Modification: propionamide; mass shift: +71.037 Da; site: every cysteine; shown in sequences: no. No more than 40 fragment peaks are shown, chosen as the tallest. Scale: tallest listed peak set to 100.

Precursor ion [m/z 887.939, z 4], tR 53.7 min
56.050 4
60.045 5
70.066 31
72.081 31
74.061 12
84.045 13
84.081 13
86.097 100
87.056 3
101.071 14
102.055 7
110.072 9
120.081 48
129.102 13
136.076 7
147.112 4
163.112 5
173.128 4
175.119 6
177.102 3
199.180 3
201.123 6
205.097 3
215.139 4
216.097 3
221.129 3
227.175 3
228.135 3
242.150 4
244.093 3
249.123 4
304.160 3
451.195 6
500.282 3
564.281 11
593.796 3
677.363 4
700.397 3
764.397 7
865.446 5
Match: KLADQCTGLQGFLVFHSFGGGTGSGFTSLLM(ox)ER
Assignment confidence: strong
Modifications: oxidation on M31; Theoretical neutral mass: 3547.7228 Da; Intensity explained: 82%; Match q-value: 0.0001; Neutral mass: 3547.727 Da; Order not fixed by the main ion series: K1-G11, F12-F26
Annotation: 175.12 = y1, 304.16 = y2, 451.20 = y3, 564.28 = y4, 677.36 = y5, 764.40 = y6, 865.45 = y7, 593.80 = b11²⁺, 500.28 = y4-CH4SO, 700.40 = y6-CH4SO, 173.13 = int. SL-CO, 177.10 = int. GF-CO, 199.18 = int. LL-CO, 201.12 = int. SL, 205.10 = int. GF, 216.10 = int. GGT, 221.13 = int. FT-CO, 227.18 = int. LL, 242.15 = int. LQ, 244.09 = int. DQ, 249.12 = int. FT, 60.05 = immonium S, 72.08 = immonium V, 74.06 = immonium T, 84.05 = immonium E-H2O, 84.08 = immonium K-NH3, 86.10 = immonium L/I, 101.07 = immonium Q, 102.06 = immonium E, 110.07 = immonium H, 120.08 = immonium F

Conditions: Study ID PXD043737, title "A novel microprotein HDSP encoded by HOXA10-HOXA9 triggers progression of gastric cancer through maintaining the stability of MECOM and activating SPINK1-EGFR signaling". The specimen is from Homo sapiens. Proteins were separated by SDS-PAGE, and the band at the HDSP molecular weight or the anti-Flag immunoprecipitates were digested in-gel with trypsin. Analysis was nano-LC-MS/MS on a Q Exactive with a Mascot search against UniProt human. The peptides result from digestion with trypsin. Measured on Q Exactive HF (HCD).